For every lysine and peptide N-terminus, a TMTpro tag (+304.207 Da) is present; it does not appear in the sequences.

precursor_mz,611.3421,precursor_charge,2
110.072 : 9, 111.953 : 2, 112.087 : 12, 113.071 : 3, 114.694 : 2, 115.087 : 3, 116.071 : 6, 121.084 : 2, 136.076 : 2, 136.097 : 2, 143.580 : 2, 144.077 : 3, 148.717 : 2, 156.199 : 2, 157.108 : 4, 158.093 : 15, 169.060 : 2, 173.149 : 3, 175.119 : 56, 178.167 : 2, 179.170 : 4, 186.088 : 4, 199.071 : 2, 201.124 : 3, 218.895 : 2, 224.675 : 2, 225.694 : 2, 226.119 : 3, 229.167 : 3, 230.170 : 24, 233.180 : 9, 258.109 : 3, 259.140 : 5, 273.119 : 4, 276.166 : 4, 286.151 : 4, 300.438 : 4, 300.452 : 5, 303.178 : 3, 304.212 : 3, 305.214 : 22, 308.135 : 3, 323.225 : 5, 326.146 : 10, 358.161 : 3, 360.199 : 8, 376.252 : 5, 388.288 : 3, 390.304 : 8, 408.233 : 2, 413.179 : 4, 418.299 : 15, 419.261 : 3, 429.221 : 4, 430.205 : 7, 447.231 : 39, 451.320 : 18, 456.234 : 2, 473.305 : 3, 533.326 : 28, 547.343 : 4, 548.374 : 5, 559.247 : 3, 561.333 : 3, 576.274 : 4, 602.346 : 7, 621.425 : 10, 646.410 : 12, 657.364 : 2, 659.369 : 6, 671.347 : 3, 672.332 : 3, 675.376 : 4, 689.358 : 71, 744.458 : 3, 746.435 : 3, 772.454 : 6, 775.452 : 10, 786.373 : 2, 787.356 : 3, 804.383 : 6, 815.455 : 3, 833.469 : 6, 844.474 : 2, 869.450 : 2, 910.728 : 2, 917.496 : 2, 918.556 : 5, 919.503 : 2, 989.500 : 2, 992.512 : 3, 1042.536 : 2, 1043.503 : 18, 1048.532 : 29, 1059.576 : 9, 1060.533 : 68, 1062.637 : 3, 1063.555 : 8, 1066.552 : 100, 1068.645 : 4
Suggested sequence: IDIESGQR (0.99)
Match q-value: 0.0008
Order taken from the database: none
Fragment assignments:
- immonium R-NH3, 112.087
- y1-H2O, 157.108
- y1-NH3, 158.093
- y1, 175.119
- int. SGQ, 273.119
- y2-NH3, 286.151
- y2, 303.178
- whole tag, 305.214
- int. DIE, 358.161
- y3, 360.199
- a1, 390.304
- b1, 418.299
- y4-H2O, 429.221
- y4-NH3, 430.205
- y4, 447.231
- b2, 533.326
- y5-NH3, 559.247
- y5, 576.274
- b3, 646.410
- y6-H2O, 671.347
- y6-NH3, 672.332
- y6, 689.358
- b4, 775.452
- y7-H2O, 786.373
- y7-NH3, 787.356
- y7, 804.383
- b5-H2O, 844.474
- b6, 919.503

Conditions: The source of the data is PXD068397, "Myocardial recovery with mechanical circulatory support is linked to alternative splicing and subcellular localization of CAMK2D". The sample material stems from Homo sapiens. Digestion protease: trypsin. MS used: Q Exactive HF-X. Fragments with a clear isotope pattern were recalculated as singly charged ions.